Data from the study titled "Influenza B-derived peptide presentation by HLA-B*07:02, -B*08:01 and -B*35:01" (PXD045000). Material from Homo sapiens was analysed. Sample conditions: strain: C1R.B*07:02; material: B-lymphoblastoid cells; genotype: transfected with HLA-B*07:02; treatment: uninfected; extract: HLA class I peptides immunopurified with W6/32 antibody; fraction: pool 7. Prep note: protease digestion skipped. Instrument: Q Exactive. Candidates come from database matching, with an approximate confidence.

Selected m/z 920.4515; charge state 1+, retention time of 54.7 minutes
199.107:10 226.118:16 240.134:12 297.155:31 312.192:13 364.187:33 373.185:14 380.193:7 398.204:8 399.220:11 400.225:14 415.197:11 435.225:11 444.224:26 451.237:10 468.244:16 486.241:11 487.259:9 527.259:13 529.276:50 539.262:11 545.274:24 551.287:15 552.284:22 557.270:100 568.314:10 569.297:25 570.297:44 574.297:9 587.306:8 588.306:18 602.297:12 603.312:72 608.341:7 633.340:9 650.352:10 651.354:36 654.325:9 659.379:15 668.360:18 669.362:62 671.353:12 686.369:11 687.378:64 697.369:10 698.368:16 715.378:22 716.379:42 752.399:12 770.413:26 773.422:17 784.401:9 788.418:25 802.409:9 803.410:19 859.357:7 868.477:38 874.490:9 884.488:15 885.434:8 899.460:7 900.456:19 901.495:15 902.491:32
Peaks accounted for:
| m/z | ion |
|---|---|
| 364.187 | y3 |
| 435.225 | y4 |
| 603.312 | y6 |
| 415.197 | b4 |
| 486.241 | b5 |
| 557.270 | b6 |
| 654.325 | b7 |
| 539.262 | b6-H2O |
| 529.276 | a6 |
Call: GPYPAAPTF - 0.99
Modifications: none; Elemental formula: C45H61N9O12; Theoretical neutral mass: 919.4440 Da; Mass error: +0.3 ppm; Cleavages seen: 5 of 8; Protein: Protein transport protein Sec24C (SEC24C, P53992); Protein positions: 298-306; Order not shown by the fragments: G1-Y3, T8-F9